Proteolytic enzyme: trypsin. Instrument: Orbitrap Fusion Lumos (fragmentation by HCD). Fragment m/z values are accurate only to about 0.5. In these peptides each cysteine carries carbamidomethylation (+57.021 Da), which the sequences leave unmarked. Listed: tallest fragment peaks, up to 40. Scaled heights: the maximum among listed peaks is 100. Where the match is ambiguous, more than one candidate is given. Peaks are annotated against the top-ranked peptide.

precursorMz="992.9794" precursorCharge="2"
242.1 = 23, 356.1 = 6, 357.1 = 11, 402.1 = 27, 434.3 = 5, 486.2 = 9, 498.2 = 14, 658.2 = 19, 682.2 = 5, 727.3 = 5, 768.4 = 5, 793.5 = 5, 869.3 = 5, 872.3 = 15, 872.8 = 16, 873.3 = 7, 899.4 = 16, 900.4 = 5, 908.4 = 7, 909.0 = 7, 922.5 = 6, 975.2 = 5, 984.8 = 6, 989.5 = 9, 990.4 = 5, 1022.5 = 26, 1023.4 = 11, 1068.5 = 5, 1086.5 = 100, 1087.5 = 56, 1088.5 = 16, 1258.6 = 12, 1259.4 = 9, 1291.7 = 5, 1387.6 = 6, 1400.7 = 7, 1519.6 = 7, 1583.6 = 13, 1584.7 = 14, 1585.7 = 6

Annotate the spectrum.
b(2) = 242.1, b(3) = 402.1, y(3) = 434.3, y(8)-H2O++ = 486.2, y(5) = 682.2, b(6) = 727.3, y(15)++ = 872.8, b(8) = 899.4, b(8) iso1 = 900.4, y(8) = 989.5, y(8) iso1 = 990.4, y(9)-H2O = 1068.5, y(9) = 1086.5, y(9) iso1 = 1087.5, y(11) = 1258.6, y(11) iso1 = 1259.4, y(14) = 1583.6, y(14) iso1 = 1584.7

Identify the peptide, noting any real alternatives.
LQCPVEGDPPPLTM(ox)WTK, 99%